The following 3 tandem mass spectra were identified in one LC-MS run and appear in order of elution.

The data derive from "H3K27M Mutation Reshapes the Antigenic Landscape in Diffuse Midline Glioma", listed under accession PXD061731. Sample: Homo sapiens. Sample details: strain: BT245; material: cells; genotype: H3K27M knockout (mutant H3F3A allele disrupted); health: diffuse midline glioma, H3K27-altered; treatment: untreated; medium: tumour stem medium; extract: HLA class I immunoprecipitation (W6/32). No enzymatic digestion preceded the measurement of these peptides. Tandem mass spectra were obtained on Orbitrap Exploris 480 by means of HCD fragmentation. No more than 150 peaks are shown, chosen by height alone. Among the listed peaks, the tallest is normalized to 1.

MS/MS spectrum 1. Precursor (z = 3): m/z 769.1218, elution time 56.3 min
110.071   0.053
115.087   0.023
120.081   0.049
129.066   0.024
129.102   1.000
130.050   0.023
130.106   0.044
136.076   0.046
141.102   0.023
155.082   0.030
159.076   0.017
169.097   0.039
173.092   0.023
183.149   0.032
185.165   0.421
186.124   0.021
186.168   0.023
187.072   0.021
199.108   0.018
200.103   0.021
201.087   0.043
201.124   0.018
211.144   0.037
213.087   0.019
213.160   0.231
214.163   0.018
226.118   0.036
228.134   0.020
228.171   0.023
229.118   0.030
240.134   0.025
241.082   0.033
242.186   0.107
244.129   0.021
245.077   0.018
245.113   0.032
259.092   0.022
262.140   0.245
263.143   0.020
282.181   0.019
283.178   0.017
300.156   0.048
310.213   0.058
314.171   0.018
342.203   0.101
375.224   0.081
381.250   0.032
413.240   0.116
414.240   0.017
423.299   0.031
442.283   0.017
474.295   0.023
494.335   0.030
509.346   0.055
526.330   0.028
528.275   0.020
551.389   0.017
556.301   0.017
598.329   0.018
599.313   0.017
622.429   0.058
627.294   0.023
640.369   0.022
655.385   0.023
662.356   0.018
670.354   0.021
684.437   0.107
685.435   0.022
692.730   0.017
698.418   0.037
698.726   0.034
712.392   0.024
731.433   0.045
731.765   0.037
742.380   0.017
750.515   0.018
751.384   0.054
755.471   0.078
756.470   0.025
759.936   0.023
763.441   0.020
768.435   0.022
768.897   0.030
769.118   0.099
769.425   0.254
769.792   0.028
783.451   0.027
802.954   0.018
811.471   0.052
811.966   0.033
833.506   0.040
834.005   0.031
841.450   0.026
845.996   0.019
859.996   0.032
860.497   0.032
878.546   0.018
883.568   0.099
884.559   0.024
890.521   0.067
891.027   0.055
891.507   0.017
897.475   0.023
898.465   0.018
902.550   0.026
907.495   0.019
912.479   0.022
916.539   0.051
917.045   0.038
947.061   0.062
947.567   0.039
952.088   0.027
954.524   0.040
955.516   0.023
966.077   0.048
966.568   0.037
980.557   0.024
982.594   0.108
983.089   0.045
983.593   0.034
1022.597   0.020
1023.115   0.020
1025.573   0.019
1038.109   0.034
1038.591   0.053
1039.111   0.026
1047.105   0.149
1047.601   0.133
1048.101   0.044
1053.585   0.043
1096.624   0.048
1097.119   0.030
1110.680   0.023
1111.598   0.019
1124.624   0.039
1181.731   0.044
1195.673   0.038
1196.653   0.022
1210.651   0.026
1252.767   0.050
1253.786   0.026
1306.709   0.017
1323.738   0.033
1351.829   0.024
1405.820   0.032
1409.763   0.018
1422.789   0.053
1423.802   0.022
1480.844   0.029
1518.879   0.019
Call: IVEALNGKEVAAQVKAPLVLKD, 99%
Elemental formula: C104H181N27O31; Organism: Homo sapiens
Fragment matches:
| m/z | ion |
|---|---|
| 262.140 | y2 |
| 375.224 | y3 |
| 474.295 | y4 |
| 684.437 | y6 |
| 755.471 | y7 |
| 883.568 | y8 |
| 442.283 | y8 2+ |
| 1110.680 | y10 |
| 1181.731 | y11 |
| 1252.767 | y12 |
| 1351.829 | y13 |
| 833.506 | y16 2+ |
| 890.521 | y17 2+ |
| 947.061 | y18 2+ |
| 982.594 | y19 2+ |
| 1047.105 | y20 2+ |
| 1096.624 | y21 2+ |
| 731.433 | y21 3+ |
| 213.160 | b2 |
| 342.203 | b3 |
| 413.240 | b4 |
| 526.330 | b5 |
| 640.369 | b6 |
| 954.524 | b9 |
| 1053.585 | b10 |
| 1124.624 | b11 |
| 1195.673 | b12 |
| 598.329 | b12 2+ |
| 1323.738 | b13 |
| 662.356 | b13 2+ |
| 1422.789 | b14 |
| 811.471 | b16 2+ |
| 859.996 | b17 2+ |
| 916.539 | b18 2+ |
| 966.077 | b19 2+ |
| 1022.597 | b20 2+ |
| 244.129 | y2-H2O |
| 245.113 | y2-NH3 |
| 1038.109 | y20-H2O 2+ |
| 1038.591 | y20-NH3 2+ |
| 1306.709 | b13-NH3 |
| 802.954 | b16-NH3 2+ |
| 185.165 | a2 |
| 763.441 | parent-NH3 3+ |
| 769.118 | parent 3+ |
| 141.102 | AP-CO internal |
| 169.097 | AP internal |
| 173.092 | EA-CO internal |
| 183.149 | PL-CO internal |
| 186.124 | GK internal |
| 200.103 | AQ internal |
| 201.087 | EA internal |
| 201.124 | VE-CO internal |
| 211.144 | PL internal |
| 228.134 | LN internal |
| 228.171 | VK internal |
| 229.118 | VE internal |
| 242.186 | LK internal |
| 282.181 | APL internal |
| 300.156 | VEA internal |
| 310.213 | PLV internal |
| 314.171 | EAL internal |
| 381.250 | APLV internal |
| 423.299 | PLVL internal |
| 551.389 | PLVLK internal |
| 186.168 | a2 13C |
| 214.163 | b2 13C |
| 263.143 | y2 13C |
| 414.240 | b4 13C |
| 685.435 | y6 13C |
| 731.765 | y21 3+ 13C |
| 756.470 | y7 13C |
| 811.966 | b16 2+ 13C |
| 834.005 | y16 2+ 13C |
| 860.497 | b17 2+ 13C |
| 891.027 | y17 2+ 13C |
| 917.045 | b18 2+ 13C |
| 947.567 | y18 2+ 13C |
| 983.089 | y19 2+ 13C |
| 983.593 | y19 2+ 13C2 |
| 1047.601 | y20 2+ 13C |
| 1048.101 | y20 2+ 13C2 |
| 1097.119 | y21 2+ 13C |
| 1423.802 | b14 13C |

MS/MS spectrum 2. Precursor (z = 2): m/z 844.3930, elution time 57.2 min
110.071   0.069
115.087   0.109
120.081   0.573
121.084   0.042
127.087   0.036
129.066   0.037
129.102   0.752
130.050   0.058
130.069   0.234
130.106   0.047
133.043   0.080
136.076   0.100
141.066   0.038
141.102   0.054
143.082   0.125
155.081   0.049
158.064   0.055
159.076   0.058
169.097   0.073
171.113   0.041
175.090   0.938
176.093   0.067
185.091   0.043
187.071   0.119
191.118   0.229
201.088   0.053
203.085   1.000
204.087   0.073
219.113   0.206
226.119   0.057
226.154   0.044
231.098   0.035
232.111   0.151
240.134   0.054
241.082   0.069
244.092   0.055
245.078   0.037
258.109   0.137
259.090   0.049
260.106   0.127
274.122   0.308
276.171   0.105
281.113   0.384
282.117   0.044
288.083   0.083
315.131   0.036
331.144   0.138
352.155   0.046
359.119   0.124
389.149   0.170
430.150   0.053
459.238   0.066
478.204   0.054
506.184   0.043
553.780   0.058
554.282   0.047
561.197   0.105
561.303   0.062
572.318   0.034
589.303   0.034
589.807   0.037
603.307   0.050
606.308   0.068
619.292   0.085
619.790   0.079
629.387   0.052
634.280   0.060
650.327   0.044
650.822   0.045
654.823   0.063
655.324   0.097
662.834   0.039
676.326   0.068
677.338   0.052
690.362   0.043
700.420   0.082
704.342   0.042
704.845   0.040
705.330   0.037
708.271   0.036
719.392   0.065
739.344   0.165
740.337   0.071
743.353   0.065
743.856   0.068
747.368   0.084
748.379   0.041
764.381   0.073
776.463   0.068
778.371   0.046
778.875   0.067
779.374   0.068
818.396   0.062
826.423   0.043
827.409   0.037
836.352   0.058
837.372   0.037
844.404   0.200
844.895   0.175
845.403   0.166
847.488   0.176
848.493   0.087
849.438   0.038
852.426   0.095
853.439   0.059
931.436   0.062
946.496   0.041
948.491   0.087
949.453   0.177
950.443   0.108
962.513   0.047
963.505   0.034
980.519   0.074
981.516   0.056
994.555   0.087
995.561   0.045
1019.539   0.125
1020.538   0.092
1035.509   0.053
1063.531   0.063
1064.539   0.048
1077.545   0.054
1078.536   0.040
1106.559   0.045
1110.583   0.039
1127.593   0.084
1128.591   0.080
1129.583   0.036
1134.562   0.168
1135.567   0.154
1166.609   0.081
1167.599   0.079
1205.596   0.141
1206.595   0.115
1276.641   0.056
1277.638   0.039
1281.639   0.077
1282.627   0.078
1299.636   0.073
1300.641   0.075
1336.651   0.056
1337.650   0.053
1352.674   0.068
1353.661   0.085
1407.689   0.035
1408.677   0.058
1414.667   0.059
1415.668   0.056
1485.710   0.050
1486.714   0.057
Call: MAADGDFKIKC[+57.0215]VAFD, 99%
Elemental formula: C74H114N18O23S2; Organism: Homo sapiens
Fragment matches:
| m/z | ion |
|---|---|
| 281.113 | y2 |
| 352.155 | y3 |
| 739.344 | y6 |
| 852.426 | y7 |
| 980.519 | y8 |
| 1127.593 | y9 |
| 1299.636 | y11 |
| 650.327 | y11 2+ |
| 1414.667 | y12 |
| 1485.710 | y13 |
| 743.353 | y13 2+ |
| 778.875 | y14 2+ |
| 203.085 | b2 |
| 274.122 | b3 |
| 389.149 | b4 |
| 561.197 | b6 |
| 708.271 | b7 |
| 836.352 | b8 |
| 949.453 | b9 |
| 1077.545 | b10 |
| 619.292 | b11 2+ |
| 1336.651 | b12 |
| 1407.689 | b13 |
| 704.342 | b13 2+ |
| 962.513 | y8-H2O |
| 1110.583 | y9-NH3 |
| 1281.639 | y11-H2O |
| 1282.627 | y11-NH3 |
| 931.436 | b9-H2O |
| 175.090 | a2 |
| 115.087 | AA-CO internal |
| 143.082 | AA internal |
| 159.076 | AD-CO internal |
| 171.113 | VA internal |
| 187.071 | AD internal |
| 191.118 | AF-CO internal |
| 219.113 | AF internal |
| 232.111 | C[+57.0215]V-CO internal |
| 244.092 | ADG internal |
| 258.109 | AAD internal |
| 260.106 | C[+57.0215]V internal |
| 276.171 | FK internal |
| 288.083 | DGD internal |
| 315.131 | AADG internal |
| 331.144 | C[+57.0215]VA internal |
| 359.119 | ADGD internal |
| 459.238 | KC[+57.0215]VA internal |
| 120.081 | Imm-F |
| 133.043 | Imm-C(cam) |
| 121.084 | Imm-F 13C |
| 176.093 | a2 13C |
| 204.087 | b2 13C |
| 282.117 | y2 13C |
| 619.790 | b11 2+ 13C |
| 704.845 | b13 2+ 13C |
| 743.856 | y13 2+ 13C |
| 779.374 | y14 2+ 13C |
| 981.516 | y8 13C |
| 1128.591 | y9 13C |
| 1300.641 | y11 13C |
| 1337.650 | b12 13C |
| 1415.668 | y12 13C |
| 1486.714 | y13 13C |

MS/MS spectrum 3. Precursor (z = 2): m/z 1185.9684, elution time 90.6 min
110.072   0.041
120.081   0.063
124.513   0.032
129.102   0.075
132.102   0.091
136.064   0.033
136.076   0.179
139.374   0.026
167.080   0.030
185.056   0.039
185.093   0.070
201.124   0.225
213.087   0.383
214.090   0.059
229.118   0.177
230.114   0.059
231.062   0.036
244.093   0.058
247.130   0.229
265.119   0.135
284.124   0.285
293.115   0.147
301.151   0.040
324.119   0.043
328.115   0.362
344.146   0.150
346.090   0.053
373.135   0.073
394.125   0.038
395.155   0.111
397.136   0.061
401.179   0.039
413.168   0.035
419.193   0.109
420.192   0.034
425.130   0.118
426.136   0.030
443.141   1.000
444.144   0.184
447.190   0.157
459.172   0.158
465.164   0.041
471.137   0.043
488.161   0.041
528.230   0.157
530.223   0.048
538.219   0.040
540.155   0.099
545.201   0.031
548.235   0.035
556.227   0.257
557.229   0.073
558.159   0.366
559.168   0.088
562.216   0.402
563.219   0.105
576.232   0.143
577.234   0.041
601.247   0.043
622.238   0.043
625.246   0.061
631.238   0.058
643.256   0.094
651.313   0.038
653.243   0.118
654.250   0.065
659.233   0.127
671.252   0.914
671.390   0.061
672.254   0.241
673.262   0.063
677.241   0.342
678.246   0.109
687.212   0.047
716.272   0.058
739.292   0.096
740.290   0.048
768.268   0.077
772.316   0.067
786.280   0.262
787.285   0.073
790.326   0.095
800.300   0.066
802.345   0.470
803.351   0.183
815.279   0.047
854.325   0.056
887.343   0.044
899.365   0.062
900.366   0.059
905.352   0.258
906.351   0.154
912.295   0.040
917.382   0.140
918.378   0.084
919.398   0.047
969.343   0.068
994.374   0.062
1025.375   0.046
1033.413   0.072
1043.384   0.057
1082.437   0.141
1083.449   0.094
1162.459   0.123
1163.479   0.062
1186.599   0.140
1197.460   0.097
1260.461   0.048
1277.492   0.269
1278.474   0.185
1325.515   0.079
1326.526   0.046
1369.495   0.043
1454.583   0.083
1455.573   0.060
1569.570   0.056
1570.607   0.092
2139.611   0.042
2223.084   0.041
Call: YEPDAYDDLDQEDPDDDLDI, 99%
Elemental formula: C100H139N21O46; Organism: Homo sapiens
Fragment matches:
| m/z | ion |
|---|---|
| 132.102 | y1 |
| 247.130 | y2 |
| 802.345 | y7 |
| 917.382 | y8 |
| 293.115 | b2 |
| 576.232 | b5 |
| 739.292 | b6 |
| 854.325 | b7 |
| 969.343 | b8 |
| 1082.437 | b9 |
| 1197.460 | b10 |
| 1325.515 | b11 |
| 1454.583 | b12 |
| 1569.570 | b13 |
| 229.118 | y2-H2O |
| 899.365 | y8-H2O |
| 265.119 | a2 |
| 548.235 | a5 |
| 284.124 | PDA internal |
| 328.115 | DPD internal |
| 344.146 | DDL internal |
| 346.090 | DDD internal |
| 373.135 | DQE internal |
| 394.125 | YDD internal |
| 413.168 | EPDA internal |
| 443.141 | DPDD internal |
| 447.190 | PDAY internal |
| 459.172 | DDLD internal |
| 465.164 | DAYD internal |
| 488.161 | DQED internal |
| 556.227 | PDDDL internal |
| 562.216 | PDAYD internal |
| 671.252 | PDDDLD internal |
| 677.241 | PDAYDD internal |
| 136.076 | Imm-Y |
| 444.144 | DPDD internal 13C |
| 557.229 | PDDDL internal 13C |
| 563.219 | PDAYD internal 13C |
| 577.234 | b5 13C |
| 672.254 | PDDDLD internal 13C |
| 673.262 | PDDDLD internal 13C2 |
| 678.246 | PDAYDD internal 13C |
| 740.290 | b6 13C |
| 803.351 | y7 13C |
| 900.366 | y8-H2O 13C |
| 918.378 | y8 13C |
| 1083.449 | b9 13C |
| 1326.526 | b11 13C |